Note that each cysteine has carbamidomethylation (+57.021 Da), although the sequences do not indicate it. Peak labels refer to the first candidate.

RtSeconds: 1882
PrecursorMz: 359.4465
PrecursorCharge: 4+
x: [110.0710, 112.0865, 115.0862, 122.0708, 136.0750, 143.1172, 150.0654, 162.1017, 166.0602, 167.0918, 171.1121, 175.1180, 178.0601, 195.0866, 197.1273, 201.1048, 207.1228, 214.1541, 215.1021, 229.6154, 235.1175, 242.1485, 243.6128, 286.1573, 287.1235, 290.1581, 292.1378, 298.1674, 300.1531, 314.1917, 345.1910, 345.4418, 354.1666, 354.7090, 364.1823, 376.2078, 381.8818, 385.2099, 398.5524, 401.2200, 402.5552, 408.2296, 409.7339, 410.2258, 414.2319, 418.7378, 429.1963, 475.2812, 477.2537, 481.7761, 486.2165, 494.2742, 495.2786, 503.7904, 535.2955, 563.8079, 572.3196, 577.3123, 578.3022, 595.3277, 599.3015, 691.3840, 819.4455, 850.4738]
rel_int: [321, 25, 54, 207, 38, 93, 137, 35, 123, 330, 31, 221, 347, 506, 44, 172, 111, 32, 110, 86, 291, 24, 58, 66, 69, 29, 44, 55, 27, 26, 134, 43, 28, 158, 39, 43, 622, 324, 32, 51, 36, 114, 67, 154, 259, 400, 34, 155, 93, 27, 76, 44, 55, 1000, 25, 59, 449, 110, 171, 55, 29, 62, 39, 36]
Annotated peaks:
| m/z | ion |
|---|---|
| 175.12 | y1+ |
| 595.33 | y4+ |
| 298.17 | y4++ |
| 354.71 | y5++ |
| 418.74 | y6++ |
| 475.28 | y7++ |
| 503.79 | y8++ |
| 572.32 | y9++ |
| 381.88 | y9+++ |
| 414.23 | y10+++ |
| 345.19 | y11++++ |
| 195.09 | b2+ |
| 292.14 | b3+ |
| 429.20 | b4+ |
| 215.10 | b4++ |
| 486.22 | b5+ |
| 243.61 | b5++ |
| 599.30 | b6+ |
| 300.15 | b6++ |
| 364.18 | b7++ |
| 314.19 | y2-NH3+ |
| 477.25 | y3-NH3+ |
| 577.31 | y4-H2O+ |
| 578.30 | y4-NH3+ |
| 691.38 | y5-NH3+ |
| 819.45 | y6-NH3+ |
| 409.73 | y6-H2O++ |
| 410.23 | y6-NH3++ |
| 495.28 | y8-NH3++ |
| 563.81 | y9-NH3++ |
| 167.09 | a2+ |
| 143.12 | int. GL-CO |
| 171.11 | int. GL |
| 207.12 | int. HP-CO |
| 214.15 | int. LQ-CO |
| 235.12 | int. HP |
| 242.15 | int. LQ |
| 110.07 | immonium H |
| 112.09 | immonium R-NH3 |
| 136.08 | immonium Y |
| 345.44 | y11++++ isotope |
Peptide candidates: {"GHPHGLQITYRR": "confident, 99%"}
PTMs: none
Backbone bonds with an ion: 9 of 11

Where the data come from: Sample origin: Homo sapiens. Fragmentation | HCD.